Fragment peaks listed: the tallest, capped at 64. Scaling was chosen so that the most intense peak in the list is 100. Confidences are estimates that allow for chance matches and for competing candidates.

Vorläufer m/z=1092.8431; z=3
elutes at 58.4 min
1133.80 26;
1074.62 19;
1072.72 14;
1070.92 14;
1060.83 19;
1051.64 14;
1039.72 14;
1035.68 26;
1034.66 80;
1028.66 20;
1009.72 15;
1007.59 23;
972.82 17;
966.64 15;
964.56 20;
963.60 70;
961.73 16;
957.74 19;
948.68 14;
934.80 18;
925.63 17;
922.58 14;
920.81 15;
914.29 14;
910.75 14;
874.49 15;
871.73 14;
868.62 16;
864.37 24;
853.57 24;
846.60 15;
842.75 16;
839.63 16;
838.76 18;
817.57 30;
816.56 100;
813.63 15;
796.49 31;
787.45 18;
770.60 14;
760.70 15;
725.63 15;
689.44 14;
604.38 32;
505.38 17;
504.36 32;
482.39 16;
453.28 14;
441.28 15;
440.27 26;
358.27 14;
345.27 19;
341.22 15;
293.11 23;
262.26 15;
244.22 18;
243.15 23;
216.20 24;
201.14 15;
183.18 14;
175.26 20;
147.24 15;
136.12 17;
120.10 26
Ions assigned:
mz,ion
175.26,y1
262.26,y2
505.38,y5
604.38,y6
816.56,y8
963.60,y9
482.39,y9++
1034.66,y10
1133.80,y11
1060.83,y19++
796.49,b15++
934.80,b17++
1072.72,b19++
183.18,b2-NH3
925.63,b17-H2O++
120.10,F immonium
136.12,Y immonium
817.57,y8 isotope
964.56,y9 isotope
1035.68,y10 isotope
Candidate: AQTFSGHEDALDDFGIYEFVAFPDVSGVSR
Confidence: 0.90
Modifications: none | Calculated monoisotopic mass: 3275.5047 Da | Mass error: +0.8 ppm | Share of listed intensity explained: 44% | Bonds covered: 11 of 29

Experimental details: The sample: run type: standard; material: synthetic tryptic peptide pool. Fragmentation was carried out by HCD, with Orbitrap Fusion ETD as the instrument. MS2 resolution: low (0.5 m/z tolerance). Sample: chemically synthesised peptides.